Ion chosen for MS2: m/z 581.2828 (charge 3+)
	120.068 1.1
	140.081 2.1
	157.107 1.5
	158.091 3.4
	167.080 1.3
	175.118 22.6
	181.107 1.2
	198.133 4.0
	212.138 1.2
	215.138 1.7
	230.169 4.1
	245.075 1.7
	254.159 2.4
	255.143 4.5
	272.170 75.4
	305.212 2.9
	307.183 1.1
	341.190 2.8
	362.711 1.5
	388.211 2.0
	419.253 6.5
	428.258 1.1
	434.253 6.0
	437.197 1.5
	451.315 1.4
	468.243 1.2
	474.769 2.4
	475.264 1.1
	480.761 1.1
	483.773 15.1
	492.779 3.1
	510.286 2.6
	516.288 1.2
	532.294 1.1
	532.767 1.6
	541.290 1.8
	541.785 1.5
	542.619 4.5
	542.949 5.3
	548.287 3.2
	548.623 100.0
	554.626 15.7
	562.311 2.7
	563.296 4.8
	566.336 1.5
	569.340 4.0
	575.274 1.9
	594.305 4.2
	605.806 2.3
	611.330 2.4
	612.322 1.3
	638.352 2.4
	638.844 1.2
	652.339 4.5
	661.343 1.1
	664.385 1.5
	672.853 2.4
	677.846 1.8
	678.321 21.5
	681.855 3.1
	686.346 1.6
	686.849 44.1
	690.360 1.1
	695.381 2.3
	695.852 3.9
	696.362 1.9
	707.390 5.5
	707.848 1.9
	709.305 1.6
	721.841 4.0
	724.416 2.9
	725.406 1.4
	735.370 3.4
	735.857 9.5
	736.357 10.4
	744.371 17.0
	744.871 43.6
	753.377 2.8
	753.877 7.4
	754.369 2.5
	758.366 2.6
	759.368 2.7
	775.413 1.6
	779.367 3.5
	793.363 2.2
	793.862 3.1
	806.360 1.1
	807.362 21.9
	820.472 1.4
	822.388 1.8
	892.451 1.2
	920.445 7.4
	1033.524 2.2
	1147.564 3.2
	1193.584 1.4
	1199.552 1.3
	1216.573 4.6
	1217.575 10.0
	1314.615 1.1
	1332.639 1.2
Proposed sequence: (tmtpro)-EEDEILNRS(ph)PR - very high, 99%
PTMs: a TMTpro tag on the N-terminus and phosphorylation on S9; Chemical formula: C63[13C]7H118N19[15N]2O28P; Calculated mass: 1740.8368 Da; Cleavages seen: 10 of 10; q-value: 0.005; Precursor neutral mass: 1740.827 Da
Peak labels:
m/z 175.118: y1
m/z 272.170: y2
m/z 709.305: y5
m/z 822.388: y6
m/z 468.243: y7^2
m/z 532.767: y8^2
m/z 434.253: b1
m/z 563.296: b2
m/z 678.321: b3
m/z 807.362: b4
m/z 920.445: b5
m/z 1033.524: b6
m/z 1147.564: b7
m/z 652.339: b8^2
m/z 157.107: y1-H2O
m/z 158.091: y1-NH3
m/z 254.159: y2-H2O
m/z 255.143: y2-NH3
m/z 341.190: y3-H3PO4
m/z 611.330: y5-H3PO4
m/z 724.416: y6-H3PO4
m/z 362.711: y6-H3PO4^2
m/z 419.253: y7-H3PO4^2
m/z 483.773: y8-H3PO4^2
m/z 541.290: y9-H3PO4^2
m/z 605.806: y10-H3PO4^2
m/z 686.849: b9-H3PO4^2
m/z 735.370: b10-H3PO4^2
m/z 779.367: a4
m/z 892.451: a5
m/z 548.623: precursor-H3PO4^3
m/z 575.274: precursor-H2O^3
m/z 245.075: int ED
m/z 305.212: intact tag

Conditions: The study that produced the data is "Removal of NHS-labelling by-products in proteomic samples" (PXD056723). The study covers Homo sapiens and Bos taurus. Proteins were digested with trypsin. Acquisition: HCD on Orbitrap Ascend.